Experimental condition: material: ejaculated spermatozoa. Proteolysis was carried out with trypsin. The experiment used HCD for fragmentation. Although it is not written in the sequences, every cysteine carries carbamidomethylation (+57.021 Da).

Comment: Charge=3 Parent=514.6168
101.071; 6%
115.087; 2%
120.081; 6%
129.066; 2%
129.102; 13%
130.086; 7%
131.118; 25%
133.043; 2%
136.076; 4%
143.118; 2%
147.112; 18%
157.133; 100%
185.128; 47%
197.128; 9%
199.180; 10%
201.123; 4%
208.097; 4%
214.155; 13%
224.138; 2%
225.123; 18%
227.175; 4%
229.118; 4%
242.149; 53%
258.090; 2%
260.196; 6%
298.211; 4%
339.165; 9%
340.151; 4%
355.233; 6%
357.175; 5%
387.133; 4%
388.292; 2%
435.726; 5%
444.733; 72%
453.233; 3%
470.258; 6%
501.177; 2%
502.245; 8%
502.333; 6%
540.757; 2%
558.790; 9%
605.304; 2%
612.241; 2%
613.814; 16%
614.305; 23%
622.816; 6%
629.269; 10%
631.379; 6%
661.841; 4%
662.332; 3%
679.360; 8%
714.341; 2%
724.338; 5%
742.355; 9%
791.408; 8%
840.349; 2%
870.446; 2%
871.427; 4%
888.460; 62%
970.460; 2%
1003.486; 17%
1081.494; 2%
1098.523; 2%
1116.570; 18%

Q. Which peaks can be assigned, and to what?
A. 147.112 = y1, 260.196 = y2, 388.292 = y3, 502.333 = y4, 631.379 = y5, 791.408 = y6, 888.460 = y7, 444.733 = y7++, 1003.486 = y8, 502.245 = y8++, 1116.570 = y9, 558.790 = y9++, 622.816 = y10++, 679.360 = y11++, 185.128 = b2, 298.211 = b3, 129.102 = y1-H2O, 130.086 = y1-NH3, 870.446 = y7-H2O, 871.427 = y7-NH3, 435.726 = y7-H2O++, 613.814 = y10-H2O++, 614.305 = y10-NH3++, 157.133 = a2, 199.180 = int LL-CO, 201.123 = int LD-CO, 214.155 = int LQ-CO, 227.175 = int LL, 229.118 = int LD, 242.149 = int LQ, 258.090 = int PC, 355.233 = int LLQ, 357.175 = int QLD, 387.133 = int PCE, 470.258 = int LQLD, 501.177 = int PCEN, 629.269 = int PCENK, 742.355 = int PCENKI, 101.071 = immonium Q, 133.043 = immonium C(cam)

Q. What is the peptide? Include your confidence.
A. ALLQLDPCENKIK 0.99

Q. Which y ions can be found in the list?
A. y1, y2, y3, y4, y5, y6, y7, y8, y9, y10 and y11.

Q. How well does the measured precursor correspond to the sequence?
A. The m/z should be 514.6167 in theory, so the error is +0.2 ppm.

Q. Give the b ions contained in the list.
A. b2 and b3.

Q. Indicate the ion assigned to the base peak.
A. The peak at m/z 157.133 is a2: the first 2 residues (AL), charge 1+, minus CO.